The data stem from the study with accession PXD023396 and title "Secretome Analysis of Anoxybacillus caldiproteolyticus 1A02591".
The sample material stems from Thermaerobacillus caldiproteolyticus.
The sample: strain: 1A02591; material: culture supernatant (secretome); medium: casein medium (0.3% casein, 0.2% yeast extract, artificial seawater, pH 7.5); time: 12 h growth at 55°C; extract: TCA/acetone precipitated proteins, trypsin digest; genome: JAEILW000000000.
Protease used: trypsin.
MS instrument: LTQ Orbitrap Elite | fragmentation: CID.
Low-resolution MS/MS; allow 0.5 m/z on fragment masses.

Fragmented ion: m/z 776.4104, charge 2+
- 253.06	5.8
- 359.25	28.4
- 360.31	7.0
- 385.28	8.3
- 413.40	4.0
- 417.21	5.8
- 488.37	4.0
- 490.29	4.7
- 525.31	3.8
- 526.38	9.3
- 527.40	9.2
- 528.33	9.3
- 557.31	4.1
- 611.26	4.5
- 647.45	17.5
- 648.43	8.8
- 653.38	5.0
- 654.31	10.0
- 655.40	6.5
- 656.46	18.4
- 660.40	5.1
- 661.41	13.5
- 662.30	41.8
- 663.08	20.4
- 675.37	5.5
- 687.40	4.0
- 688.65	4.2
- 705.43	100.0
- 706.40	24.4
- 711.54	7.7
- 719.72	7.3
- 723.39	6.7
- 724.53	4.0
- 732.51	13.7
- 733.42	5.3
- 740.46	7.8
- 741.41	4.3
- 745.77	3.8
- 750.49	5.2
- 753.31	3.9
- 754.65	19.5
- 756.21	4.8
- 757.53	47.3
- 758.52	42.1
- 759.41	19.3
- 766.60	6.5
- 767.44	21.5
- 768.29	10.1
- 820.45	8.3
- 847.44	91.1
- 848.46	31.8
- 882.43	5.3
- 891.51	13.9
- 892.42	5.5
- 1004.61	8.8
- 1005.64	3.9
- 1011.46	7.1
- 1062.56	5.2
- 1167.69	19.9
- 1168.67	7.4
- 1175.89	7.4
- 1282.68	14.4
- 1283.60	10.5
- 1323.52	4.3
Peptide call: IRDYLADSQLTTR (almost certain)
PTMs: none; Elemental formula: C66H110N20O23; Monoisotopic mass: 1550.8053 Da; Mass error: +0.6 ppm; Explained intensity: 51%; Backbone bonds with an ion: 7 of 12; Protein match: Histidine ammonia-lyase (hutH, A0A7V9Z9Q0); Protein's organism: Thermaerobacillus caldiproteolyticus; Observed mass: 1550.806 Da
Assigned peaks: 490.29 is y4, 705.43 is y6, 820.45 is y7, 891.51 is y8, 1004.61 is y9, 1167.69 is y10, 1282.68 is y11, 385.28 is b3, 661.41 is b5, 732.51 is b6, 847.44 is b7, 1062.56 is b9, 359.25 is y3-H2O, 687.40 is y6-H2O, 767.44 is prec-H2O++, 706.40 is y6 13C, 733.42 is b6 13C, 848.46 is b7 13C, 892.42 is y8 13C, 1005.64 is y9 13C, 1168.67 is y10 13C, 1283.60 is y11 13C